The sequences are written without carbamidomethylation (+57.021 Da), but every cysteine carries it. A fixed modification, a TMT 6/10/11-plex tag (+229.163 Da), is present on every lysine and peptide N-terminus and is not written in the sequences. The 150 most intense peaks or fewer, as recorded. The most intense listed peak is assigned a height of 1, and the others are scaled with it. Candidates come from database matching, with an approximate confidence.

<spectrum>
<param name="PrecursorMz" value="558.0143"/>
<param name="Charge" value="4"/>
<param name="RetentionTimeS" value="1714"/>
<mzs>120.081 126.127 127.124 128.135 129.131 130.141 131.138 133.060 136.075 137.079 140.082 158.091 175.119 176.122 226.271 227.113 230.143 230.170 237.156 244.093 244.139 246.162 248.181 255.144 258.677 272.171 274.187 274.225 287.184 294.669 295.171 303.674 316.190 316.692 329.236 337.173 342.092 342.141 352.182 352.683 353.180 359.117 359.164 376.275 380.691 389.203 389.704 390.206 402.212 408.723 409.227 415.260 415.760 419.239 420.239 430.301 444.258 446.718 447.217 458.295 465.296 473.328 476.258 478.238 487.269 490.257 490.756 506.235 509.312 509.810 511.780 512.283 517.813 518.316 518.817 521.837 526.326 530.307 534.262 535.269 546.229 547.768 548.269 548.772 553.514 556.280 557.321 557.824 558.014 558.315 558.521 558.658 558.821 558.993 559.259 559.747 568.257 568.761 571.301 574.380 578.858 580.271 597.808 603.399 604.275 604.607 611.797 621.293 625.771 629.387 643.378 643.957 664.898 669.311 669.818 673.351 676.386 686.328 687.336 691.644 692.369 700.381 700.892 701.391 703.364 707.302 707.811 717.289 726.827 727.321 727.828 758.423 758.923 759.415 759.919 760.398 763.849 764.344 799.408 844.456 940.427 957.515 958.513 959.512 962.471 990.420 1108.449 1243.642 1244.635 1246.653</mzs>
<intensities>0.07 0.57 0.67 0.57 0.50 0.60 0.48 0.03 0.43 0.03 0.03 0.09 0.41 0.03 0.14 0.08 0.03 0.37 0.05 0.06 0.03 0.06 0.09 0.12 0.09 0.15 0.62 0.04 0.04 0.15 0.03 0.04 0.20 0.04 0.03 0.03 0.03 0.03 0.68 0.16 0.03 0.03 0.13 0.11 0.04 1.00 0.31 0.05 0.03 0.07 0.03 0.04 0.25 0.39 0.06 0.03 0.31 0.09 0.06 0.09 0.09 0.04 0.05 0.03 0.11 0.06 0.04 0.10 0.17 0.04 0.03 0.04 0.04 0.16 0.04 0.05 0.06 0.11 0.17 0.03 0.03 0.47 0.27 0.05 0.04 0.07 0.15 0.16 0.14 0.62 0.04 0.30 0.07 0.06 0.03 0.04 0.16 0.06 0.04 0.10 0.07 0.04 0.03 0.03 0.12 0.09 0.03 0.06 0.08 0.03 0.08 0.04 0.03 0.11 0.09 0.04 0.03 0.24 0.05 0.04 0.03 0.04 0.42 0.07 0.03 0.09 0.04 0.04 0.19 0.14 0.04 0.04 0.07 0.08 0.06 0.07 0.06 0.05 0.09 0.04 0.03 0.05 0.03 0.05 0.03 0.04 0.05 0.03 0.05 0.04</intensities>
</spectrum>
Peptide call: SRDDLYDQDDSRDFPR - confident, 99%
Mods: only the fixed ones
Formula: C90[13C]4H142N27[15N]O35
Precursor mass error: -0.7 ppm
Matched intensity: 62%
Bond coverage: 13 of 15
Order not fixed by the main ion series: S1-R2, S11-R12
Marked peaks: 389.20 = y6++, 352.18 = b4++, 127.12 = tag reporter, 130.14 = tag reporter, 128.14 = tag reporter, 126.13 = tag reporter, 129.13 = tag reporter, 131.14 = tag reporter, 547.77 = b7++, 136.08 = imm. Y, 175.12 = y1, 419.24 = y3, 230.17 = intact tag, 389.70 = y6++ M+1, 548.27 = b7++ M+1, 686.33 = b4-NH3, 726.83 = b10++, 534.26 = y4, 568.26 = y9++, 352.68 = b4++ M+1, 294.67 = b3++, 272.17 = y2, 558.01 = precursor++++, 359.16 = internal DSR, 255.14 = y2-NH3, 604.28 = b13+++, 669.31 = b9++, 506.24 = internal SRDF, 604.61 = b13+++ M+1, 799.41 = b5-NH3, 158.09 = y1-NH3, 446.72 = y7++, 707.30 = y11++, 669.82 = b9++ M+1, 625.77 = y10++, 408.72 = b5++, 120.08 = imm. F, 763.85 = y12++, 490.26 = b6++, 447.22 = y7++ M+1, 244.09 = internal DQ, 420.24 = y3 M+1, 568.76 = y9++ M+1, 548.77 = b7++ M+2, 390.21 = y6++ M+2, 687.34 = b4-NH3 M+1, 237.16 = b2++, 764.34 = y12++ M+1, 990.42 = y8-NH3, 571.30 = b3-NH3, 380.69 = y6-NH3++, 553.51 = precursor-H2O++++, 490.76 = b6++ M+1, 559.75 = y9-NH3++, 611.80 = b8++, 535.27 = y4 M+1, 359.12 = internal DQD, 337.17 = y5-NH3++, 962.47 = b6-NH3, 402.21 = y3-NH3, 244.14 = internal SR, 409.23 = b5++ M+1, 137.08 = imm. Y M+1, 295.17 = b3++ M+1, 176.12 = y1 M+1

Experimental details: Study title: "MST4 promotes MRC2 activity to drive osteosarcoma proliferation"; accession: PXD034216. Sample: Homo sapiens. Proteins were subjected to digestion with trypsin. Spectra were acquired by HCD fragmentation; the instrument was Orbitrap Fusion.